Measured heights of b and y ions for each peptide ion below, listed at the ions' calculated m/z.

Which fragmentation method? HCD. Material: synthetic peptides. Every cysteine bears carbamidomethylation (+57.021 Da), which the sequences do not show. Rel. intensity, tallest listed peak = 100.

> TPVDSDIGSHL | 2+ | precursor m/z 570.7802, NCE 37
132.102	2	y1
199.108	52	b2
269.161	91	y2
298.176	16	b3
356.193	25	y3
413.214	61	y4
500.235	2	b5
520.256	20	y10^2+
526.298	45	y5
615.262	11	b6
641.325	10	y6
728.346	39	b7
728.357	39	y7
843.384	100	y8
872.400	2	b9
942.453	50	y9
1039.505	4	y10

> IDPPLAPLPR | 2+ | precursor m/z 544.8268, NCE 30
175.119	1	y1
229.118	2	b2
272.172	1	y2
326.171	1	b3
382.245	11	y7^2+
423.224	1	b4
430.771	100	y8^2+
482.309	6	y4
488.285	1	y9^2+
536.308	1	b5
553.346	4	y5
607.345	1	b6
666.430	3	y6
763.482	12	y7
860.535	6	y8
975.562	1	y9

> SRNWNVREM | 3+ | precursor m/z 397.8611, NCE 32
150.058	29	y1
244.140	32	b2
279.101	6	y2
358.183	85	b3
435.202	73	y3
457.241	14	b7^2+
534.270	100	y4
544.263	43	b4
648.313	60	y5
658.306	35	b5

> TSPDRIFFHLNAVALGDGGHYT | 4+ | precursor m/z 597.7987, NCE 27
120.066	19	y1
189.087	4	b2
267.619	1	y5^2+
283.129	1	y2
286.140	3	b3
325.132	3	y6^2+
353.643	2	y7^2+
410.185	8	y8^2+
420.188	3	y3
443.563	1	b11^3+
445.704	1	y9^2+
467.242	4	b12^3+
477.209	3	y4
500.265	1	b13^3+
523.944	1	b14^3+
534.231	19	y5
551.277	5	b9^2+
557.268	1	b5
607.819	5	b10^2+
649.258	14	y6
664.841	17	b11^2+
670.352	2	b6
700.359	67	b12^2+
706.279	56	y7
734.036	4	y20^3+
749.894	49	b13^2+
785.412	100	b14^2+
817.420	2	b7
819.363	8	y8
841.954	4	b15^2+
870.465	2	b16^2+
890.400	7	y9
964.489	2	b8
1101.548	1	b9
1214.632	1	b10

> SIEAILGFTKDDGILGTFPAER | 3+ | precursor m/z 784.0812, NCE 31
175.119	19	y1
201.123	26	b2
236.629	5	y4^2+
401.203	14	b4
472.251	44	y4
514.287	12	b5
619.320	17	y5
674.343	6	b13^2+
720.367	20	y6
777.389	100	y7
831.461	7	b8
862.436	22	y16^2+
890.473	51	y8
918.978	19	y17^2+
1290.632	9	y12
1290.658	9	b12
1347.679	13	b13
1460.763	11	b14

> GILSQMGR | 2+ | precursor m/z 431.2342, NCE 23
171.113	41	b2
175.119	1	y1
232.140	6	y2
246.123	3	y4^2+
284.197	16	b3
289.639	1	y5^2+
346.181	55	y6^2+
363.181	14	y3
371.229	5	b4
402.723	1	y7^2+
491.239	24	y4
499.287	1	b5
578.271	99	y5
630.328	1	b6
691.356	100	y6

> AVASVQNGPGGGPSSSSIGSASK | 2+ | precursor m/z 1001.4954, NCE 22
147.113	9	y1
171.113	6	b2
234.145	31	y2
242.150	9	b3
305.182	25	y3
329.182	20	b4
392.214	19	y4
428.250	26	b5
449.235	100	y5
556.309	31	b6
562.320	18	y6
638.312	4	y15^2+
649.352	22	y7
666.823	4	y16^2+
670.352	39	b7
723.845	5	y17^2+
727.373	39	b8
736.384	22	y8
787.874	52	y18^2+
823.416	17	y9
824.426	5	b9
837.408	22	y19^2+
880.924	49	y20^2+
881.448	35	b10
910.448	3	y10
916.443	59	y21^2+
938.469	15	b11
965.977	2	y22^2+
995.490	16	b12
1007.500	38	y11
1064.522	36	y12
1121.543	19	y13
1178.565	6	y14
1179.575	8	b14
1266.607	5	b15
1275.618	61	y15
1332.639	64	y16
1353.639	4	b16
1440.671	3	b17
1446.682	44	y17
1553.755	14	b18
1574.740	28	y18
1610.777	2	b19
1673.809	2	y19
1697.809	4	b20
1760.841	2	y20
1768.846	3	b21
1855.878	1	b22

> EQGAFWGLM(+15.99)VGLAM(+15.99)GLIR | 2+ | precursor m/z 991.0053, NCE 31
175.119	23	y1
258.108	15	b2
288.203	18	y2
315.130	18	b3
386.167	21	b4
458.309	19	y4
533.235	14	b5
605.344	23	y5
676.381	36	y6
719.315	11	b6
724.891	12	y13^2+
776.336	8	b7
789.465	14	y7
846.487	100	y8
889.420	7	b8
945.555	47	y9
1092.590	37	y10
1205.674	16	y11
1262.696	80	y12
1448.775	41	y13
1595.844	12	y14

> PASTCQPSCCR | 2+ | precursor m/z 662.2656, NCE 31
169.097	40	b2
256.129	13	b3
484.181	13	y7^2+
582.212	11	y4
645.266	15	b6
679.265	100	y5
807.324	16	y6
967.354	34	y7
1068.402	19	y8
1155.434	59	y9
1226.471	27	y10

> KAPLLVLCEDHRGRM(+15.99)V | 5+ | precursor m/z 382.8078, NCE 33
118.086	53	y1
200.139	18	b2
297.192	27	b3
386.206	91	y6^2+
392.506	6	y9^3+
410.276	71	b4
430.201	8	y10^3+
443.719	10	y7^2+
508.241	23	y8^2+
523.360	18	b5
588.256	100	y9^2+
634.345	5	y5
644.798	62	y10^2+
694.332	6	y11^2+

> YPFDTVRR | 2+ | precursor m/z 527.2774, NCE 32
175.119	49	y1
261.123	9	b2
266.172	17	y4^2+
323.685	5	y5^2+
397.219	5	y6^2+
408.192	2	b3
445.746	100	y7^2+
523.219	12	b4
531.336	16	y4
646.363	9	y5
793.432	13	y6
879.436	9	b7
890.484	5	y7

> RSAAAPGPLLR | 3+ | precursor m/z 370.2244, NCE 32
158.092	4	b3^2+
175.119	30	y1
193.611	1	b4^2+
229.130	1	b5^2+
244.140	2	b2
249.674	29	y4^2+
277.656	1	b6^2+
278.184	1	y5^2+
288.203	16	y2
315.178	18	b3
326.711	20	y6^2+
362.229	1	y7^2+
386.215	92	b4
401.287	25	y3
411.235	1	b9^2+
457.252	100	b5
467.777	1	b10^2+
498.340	58	y4
554.305	1	b6
555.361	82	y5
611.326	9	b7
652.414	29	y6
723.451	1	y7
794.488	1	y8